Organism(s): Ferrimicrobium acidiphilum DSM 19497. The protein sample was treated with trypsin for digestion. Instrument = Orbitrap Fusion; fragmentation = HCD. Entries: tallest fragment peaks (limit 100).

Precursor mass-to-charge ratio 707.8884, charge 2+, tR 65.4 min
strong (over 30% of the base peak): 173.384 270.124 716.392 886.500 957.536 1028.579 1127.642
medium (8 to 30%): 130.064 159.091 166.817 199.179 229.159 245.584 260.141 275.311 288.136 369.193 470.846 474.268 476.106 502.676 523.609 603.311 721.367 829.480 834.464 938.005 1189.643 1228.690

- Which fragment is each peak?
  159.091: imm W
260.141: a2
270.124: b2-H2O
288.136: b2
369.193: b3-H2O
474.268: y4
603.311: y5
716.392: y6
829.480: y7
886.500: y8
957.536: y9
1028.579: y10
1127.642: y11
1228.690: y12

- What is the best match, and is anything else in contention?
  1. WTVAAGLLEIEGR (confidence 99%)

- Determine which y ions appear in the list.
  y4, y5, y6, y7, y8, y9, y10, y11 and y12.

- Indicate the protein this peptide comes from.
  DNA polymerase III subunit beta (dnaN, A0A0D8FT37), residues 32 to 44.

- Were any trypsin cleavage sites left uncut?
  The peptide contains none.

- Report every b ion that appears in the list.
  b2.